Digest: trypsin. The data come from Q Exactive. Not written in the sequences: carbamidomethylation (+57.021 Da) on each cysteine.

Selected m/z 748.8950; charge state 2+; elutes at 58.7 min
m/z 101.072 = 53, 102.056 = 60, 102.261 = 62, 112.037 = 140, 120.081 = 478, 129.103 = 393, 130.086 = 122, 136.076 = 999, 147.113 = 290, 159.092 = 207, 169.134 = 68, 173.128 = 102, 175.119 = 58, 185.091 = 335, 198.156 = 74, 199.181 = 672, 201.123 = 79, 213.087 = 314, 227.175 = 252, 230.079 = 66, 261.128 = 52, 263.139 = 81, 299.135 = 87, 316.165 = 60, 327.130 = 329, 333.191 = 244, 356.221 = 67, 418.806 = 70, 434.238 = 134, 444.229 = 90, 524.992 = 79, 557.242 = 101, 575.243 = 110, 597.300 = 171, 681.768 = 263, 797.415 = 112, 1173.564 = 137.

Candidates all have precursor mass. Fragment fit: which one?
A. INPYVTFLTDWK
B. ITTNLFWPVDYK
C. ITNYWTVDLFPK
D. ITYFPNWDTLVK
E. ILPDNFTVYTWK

Candidate E.

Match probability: 99%
Marked peaks:
y1+ 147.11
y2+ 333.19
y3+ 434.24
y4+ 597.30
y6+ 797.42
y9+ 1173.56
b2+ 227.18
y1-H2O+ 129.10
y1-NH3+ 130.09
y2-NH3+ 316.17
a2+ 199.18
int(TV-CO) 173.13
int(PD-CO) 185.09
int(TV) 201.12
int(PD) 213.09
int(DN) 230.08
int(VY) 263.14
int(PDN) 327.13
int(PDNFT) 575.24
immonium F 120.08
immonium Y 136.08
immonium W 159.09